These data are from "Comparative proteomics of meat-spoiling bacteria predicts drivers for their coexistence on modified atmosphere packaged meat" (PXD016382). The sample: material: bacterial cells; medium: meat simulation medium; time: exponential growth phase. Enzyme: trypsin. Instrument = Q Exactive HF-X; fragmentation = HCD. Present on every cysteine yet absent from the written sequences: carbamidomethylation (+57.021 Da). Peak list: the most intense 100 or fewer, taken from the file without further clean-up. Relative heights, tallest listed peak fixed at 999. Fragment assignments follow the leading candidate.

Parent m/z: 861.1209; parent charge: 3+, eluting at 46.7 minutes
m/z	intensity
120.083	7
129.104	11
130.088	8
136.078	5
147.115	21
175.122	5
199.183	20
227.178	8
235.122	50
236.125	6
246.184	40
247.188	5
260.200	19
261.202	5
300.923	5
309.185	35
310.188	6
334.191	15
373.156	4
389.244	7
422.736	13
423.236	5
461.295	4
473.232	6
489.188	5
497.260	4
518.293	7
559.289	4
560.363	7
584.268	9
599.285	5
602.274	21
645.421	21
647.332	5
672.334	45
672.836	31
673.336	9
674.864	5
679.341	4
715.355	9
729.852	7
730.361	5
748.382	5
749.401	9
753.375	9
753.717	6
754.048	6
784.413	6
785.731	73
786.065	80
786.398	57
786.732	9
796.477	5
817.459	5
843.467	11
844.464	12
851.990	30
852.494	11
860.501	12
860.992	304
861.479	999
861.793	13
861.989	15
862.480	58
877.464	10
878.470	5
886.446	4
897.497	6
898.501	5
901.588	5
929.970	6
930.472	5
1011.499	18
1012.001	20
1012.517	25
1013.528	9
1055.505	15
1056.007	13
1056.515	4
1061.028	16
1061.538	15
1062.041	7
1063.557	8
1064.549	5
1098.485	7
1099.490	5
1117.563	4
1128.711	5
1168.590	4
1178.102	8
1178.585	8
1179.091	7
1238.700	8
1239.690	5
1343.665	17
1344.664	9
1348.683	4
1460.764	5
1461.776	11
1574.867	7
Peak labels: 147.115 y1; 246.184 y2; 844.464 y7; 422.736 y7^2+; 1117.563 y10; 559.289 y10^2+; 1343.665 y12; 672.334 y12^2+; 729.852 y13^2+; 886.446 y16^2+; 929.970 y17^2+; 1011.499 y18^2+; 1061.028 y19^2+; 753.375 y20^3+; 1178.102 y21^2+; 785.731 y21^3+; 227.178 b2; 461.295 b4; 560.363 b5; 897.497 b8; 1238.700 b11; 1168.590 b21^2+; 129.104 y1-18; 130.088 y1-17; 473.232 y4-17; 199.183 a2; 334.191 int(PHV); 497.260 int(PHVY); 136.078 Imm-Y; 247.188 y2 13C; 423.236 y7^2+ 13C; 672.836 y12^2+ 13C; 673.336 y12^2+ 13C2; 786.065 y21^3+ 13C; 786.398 y21^3+ 13C2; 786.732 y21^3+ 13C3; 898.501 b8 13C; 930.472 y17^2+ 13C; 1012.001 y18^2+ 13C; 1061.538 y19^2+ 13C; 1062.041 y19^2+ 13C2; 1344.664 y12 13C
Candidate: IIPHVYSSIIDPETGDTRPEDVK 99%
Formula: C114H181N29O39; Calculated mass: 2580.3071 Da; Precursor mass error: +13.1 ppm; Bonds covered: 13 of 22; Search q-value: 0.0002